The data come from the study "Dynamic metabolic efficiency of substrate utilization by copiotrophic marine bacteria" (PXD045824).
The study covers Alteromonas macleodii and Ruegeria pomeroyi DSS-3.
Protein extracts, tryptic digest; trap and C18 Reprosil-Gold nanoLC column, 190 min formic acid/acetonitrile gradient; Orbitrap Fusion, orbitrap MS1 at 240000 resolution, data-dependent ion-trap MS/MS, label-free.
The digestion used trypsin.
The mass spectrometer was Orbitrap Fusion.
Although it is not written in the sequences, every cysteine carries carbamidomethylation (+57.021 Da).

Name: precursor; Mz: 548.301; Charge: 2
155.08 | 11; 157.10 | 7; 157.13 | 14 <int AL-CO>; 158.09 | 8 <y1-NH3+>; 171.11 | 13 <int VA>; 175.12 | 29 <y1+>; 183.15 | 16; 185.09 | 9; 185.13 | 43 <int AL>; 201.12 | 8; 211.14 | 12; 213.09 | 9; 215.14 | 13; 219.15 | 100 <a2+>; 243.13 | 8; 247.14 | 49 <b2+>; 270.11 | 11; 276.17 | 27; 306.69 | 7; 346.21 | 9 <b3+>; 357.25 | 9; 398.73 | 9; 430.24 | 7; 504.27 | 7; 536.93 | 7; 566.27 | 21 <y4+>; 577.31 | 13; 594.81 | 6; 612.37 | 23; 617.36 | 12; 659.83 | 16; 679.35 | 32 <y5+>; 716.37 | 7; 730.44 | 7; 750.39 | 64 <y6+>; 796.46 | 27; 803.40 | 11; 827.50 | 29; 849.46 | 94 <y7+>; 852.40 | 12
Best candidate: FVVALNNYR - near certain, 99%
Matched intensity: 58%
Protein match: 2`,3`-cyclic-nucleotide 2`-phosphodiesterase, putative (SPO3542, Q5LMM1)
Protein positions: 521-529
Neutral mass: 1094.587 Da
Residues whose order the peaks leave open: F1-V2, N6-Y8